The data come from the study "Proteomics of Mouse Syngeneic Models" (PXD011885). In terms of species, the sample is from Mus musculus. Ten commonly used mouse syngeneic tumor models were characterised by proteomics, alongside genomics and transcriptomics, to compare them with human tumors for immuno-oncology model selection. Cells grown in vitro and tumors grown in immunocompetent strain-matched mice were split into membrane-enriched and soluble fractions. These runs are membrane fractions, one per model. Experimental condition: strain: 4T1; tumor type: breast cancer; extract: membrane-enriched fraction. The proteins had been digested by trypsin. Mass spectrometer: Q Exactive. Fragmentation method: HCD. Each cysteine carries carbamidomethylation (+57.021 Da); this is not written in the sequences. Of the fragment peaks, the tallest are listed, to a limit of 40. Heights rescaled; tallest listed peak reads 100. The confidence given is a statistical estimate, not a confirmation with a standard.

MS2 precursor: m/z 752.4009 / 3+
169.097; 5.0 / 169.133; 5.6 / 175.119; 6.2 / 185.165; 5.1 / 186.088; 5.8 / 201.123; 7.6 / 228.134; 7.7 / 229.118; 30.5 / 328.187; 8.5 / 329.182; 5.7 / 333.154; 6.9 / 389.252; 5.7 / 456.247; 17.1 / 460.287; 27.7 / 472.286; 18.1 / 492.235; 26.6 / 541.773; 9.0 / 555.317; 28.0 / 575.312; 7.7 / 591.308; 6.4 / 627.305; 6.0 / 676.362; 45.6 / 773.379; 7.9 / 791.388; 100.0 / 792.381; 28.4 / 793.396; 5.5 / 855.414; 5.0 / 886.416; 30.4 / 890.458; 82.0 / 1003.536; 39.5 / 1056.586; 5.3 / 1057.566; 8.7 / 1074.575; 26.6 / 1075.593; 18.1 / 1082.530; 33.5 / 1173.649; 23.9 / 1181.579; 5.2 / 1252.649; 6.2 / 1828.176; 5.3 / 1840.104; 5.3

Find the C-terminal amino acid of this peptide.
R, that is, arginine.

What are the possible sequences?
VEVQVSEDPVVALVDTDATLR - 99%

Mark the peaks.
{"175.119": "y1+", "201.123": "a2+", "228.134": "internal VQ", "229.118": "b2+", "328.187": "b3+", "389.252": "y3+", "456.247": "b4+", "460.287": "y4+", "555.317": "b5+", "575.312": "y5+", "676.362": "y6+", "773.379": "y7-H2O+", "791.388": "y7+", "886.416": "b8+", "890.458": "y8+", "1003.536": "y9+", "1056.586": "y10-H2O+", "1057.566": "y10-NH3+", "1074.575": "y10+", "1082.530": "b10+", "1173.649": "y11+", "1252.649": "b12+"}

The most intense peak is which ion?
m/z 791.388, ion y7+, the last 7 residues (DTDATLR), charge 1+.